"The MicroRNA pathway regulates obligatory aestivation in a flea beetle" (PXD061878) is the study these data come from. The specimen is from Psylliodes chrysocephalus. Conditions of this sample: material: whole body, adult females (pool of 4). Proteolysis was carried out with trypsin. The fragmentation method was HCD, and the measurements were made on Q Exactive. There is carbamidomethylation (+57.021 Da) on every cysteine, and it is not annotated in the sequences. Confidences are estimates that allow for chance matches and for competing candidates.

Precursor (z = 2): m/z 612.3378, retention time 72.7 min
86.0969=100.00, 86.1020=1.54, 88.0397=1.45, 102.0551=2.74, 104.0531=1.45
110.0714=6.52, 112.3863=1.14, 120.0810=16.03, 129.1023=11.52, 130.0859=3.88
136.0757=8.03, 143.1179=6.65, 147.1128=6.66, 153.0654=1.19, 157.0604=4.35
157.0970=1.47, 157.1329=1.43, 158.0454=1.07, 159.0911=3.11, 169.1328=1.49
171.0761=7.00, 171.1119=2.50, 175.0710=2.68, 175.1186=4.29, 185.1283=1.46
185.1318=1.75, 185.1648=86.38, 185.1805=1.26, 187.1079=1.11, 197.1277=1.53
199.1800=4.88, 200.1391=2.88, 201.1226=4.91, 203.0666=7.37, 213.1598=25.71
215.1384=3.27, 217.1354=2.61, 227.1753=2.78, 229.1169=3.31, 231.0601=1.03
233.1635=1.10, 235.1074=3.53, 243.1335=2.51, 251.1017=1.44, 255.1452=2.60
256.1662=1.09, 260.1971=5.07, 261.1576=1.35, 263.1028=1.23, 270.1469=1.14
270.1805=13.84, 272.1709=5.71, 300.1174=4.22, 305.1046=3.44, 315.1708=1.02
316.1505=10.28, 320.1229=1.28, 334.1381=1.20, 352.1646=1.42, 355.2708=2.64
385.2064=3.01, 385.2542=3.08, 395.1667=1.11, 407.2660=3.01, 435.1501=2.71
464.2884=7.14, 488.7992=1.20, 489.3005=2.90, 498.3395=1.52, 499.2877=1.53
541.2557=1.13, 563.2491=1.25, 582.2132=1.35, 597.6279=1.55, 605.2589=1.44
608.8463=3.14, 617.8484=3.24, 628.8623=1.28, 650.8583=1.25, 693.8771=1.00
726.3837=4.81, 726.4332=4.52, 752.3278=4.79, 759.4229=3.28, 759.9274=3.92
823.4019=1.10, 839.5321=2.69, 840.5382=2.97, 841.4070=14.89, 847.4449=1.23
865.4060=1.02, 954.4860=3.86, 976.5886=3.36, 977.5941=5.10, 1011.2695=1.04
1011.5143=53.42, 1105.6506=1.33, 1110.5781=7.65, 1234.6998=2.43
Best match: IVGIDDFGFLK
Estimated confidence: very high
PTMs: none
Formula: C59H90N12O16
Theoretical neutral mass: 1222.6598 Da
Precursor error: +1.0 ppm
Intensity explained: 70%
Bond coverage: 9 of 10
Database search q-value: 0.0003
Taxon: Psylliodes chrysocephalus
Order not shown by the fragments: D6-F7
Fragment matches:
| m/z | ion |
|---|---|
| 86.10 | imm L/I |
| 185.16 | a2 |
| 1011.51 | y9 |
| 213.16 | b2 |
| 120.08 | imm F |
| 841.41 | y7 |
| 270.18 | b3 |
| 129.10 | y1-H2O |
| 1110.58 | y10 |
| 203.07 | DD-CO internal |
| 464.29 | y4 |
| 147.11 | y1 |
| 143.12 | GI-CO internal |
| 260.20 | y2 |
| 201.12 | ID-CO internal |
| 726.38 | y6 |
| 130.09 | y1-NH3 |
| 954.49 | y8 |
| 235.11 | DF-CO internal |
| 229.12 | ID internal |
| 407.27 | y3 |
| 385.21 | VGID internal |
| 435.15 | DDFG internal |
| 171.11 | GI internal |
| 157.10 | VG internal |
| 88.04 | imm D |
| 352.16 | FGF internal |
| 261.16 | FL internal |
| 320.12 | DFG internal |
| 263.10 | DF internal |
| 233.16 | FL-CO internal |
| 823.40 | y7-H2O |
| 231.06 | DD internal |